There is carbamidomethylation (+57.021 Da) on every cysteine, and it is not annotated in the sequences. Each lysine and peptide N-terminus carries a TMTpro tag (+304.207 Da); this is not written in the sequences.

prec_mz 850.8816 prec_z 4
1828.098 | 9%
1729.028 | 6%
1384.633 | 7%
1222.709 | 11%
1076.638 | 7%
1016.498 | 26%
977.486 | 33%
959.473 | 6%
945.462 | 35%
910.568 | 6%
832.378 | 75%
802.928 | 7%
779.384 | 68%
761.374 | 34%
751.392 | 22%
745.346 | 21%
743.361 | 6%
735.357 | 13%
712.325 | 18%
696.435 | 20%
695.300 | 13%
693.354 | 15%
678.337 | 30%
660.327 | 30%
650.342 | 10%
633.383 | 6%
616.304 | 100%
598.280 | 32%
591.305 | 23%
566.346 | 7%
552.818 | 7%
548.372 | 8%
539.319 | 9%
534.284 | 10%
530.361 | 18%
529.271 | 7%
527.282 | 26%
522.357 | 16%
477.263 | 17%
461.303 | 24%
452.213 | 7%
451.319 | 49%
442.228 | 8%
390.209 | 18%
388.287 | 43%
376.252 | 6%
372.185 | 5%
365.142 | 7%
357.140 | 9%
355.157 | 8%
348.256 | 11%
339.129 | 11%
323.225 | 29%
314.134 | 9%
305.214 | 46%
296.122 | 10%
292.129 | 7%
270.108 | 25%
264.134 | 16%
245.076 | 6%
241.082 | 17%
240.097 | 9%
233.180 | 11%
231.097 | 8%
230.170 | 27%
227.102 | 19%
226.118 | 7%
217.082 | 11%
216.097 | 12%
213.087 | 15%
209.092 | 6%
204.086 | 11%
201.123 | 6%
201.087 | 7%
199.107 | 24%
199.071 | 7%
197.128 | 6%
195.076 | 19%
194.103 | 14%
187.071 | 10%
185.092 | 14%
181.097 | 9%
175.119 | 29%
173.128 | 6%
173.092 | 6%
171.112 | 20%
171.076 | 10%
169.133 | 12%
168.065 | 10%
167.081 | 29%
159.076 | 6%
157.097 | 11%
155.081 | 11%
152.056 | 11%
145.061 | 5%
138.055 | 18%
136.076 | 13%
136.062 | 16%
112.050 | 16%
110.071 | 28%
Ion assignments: 616.304 -> y5 | 832.378 -> y7 | 779.384 -> b6 | 305.214 -> whole tag | 945.462 -> y8 | 761.374 -> b6-H2O | 977.486 -> b8 | 678.337 -> b5 | 660.327 -> b5-H2O | 175.119 -> y1 | 1016.498 -> y9 | 270.108 -> int. PGD | 591.305 -> b4 | 751.392 -> a6 | 745.346 -> y6 | 390.209 -> y3 | 477.263 -> b2 | 296.122 -> int. PDT-H2O | 650.342 -> a5 | 534.284 -> b3 | 314.134 -> int. PDT | 959.473 -> b8-H2O
Leading candidate: GDGGSTPTPGDS[+79.9663]LQNPDTSSEALSEPESQR [uncertain]; or GDGGSTPTPGDSLQNPDTS[+79.9663]SEALSEPESQR [outside chance]; or GDGGSTPTPGDSLQNPDTSS[+79.9663]EALSEPESQR [outside chance]; or GDGGSTPTPGDSLQNPDT[+79.9663]SSEALSEPESQR [outside chance]
From protein: Mitoguardin 2 (Miga2, A6JTY1)
Residues: 201-230
Organism: Rattus norvegicus

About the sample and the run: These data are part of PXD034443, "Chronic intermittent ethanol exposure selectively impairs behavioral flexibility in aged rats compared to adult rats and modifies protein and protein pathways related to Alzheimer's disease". The material is from Rattus norvegicus. Sample conditions: material: hippocampus; time: aged (70 weeks old at start); extract: phosphopeptide enrichment; tmt mix: ethanol gavage and water gavage rats; fraction: 11. Protein digestion was performed with trypsin. The instrument used was Q Exactive HF.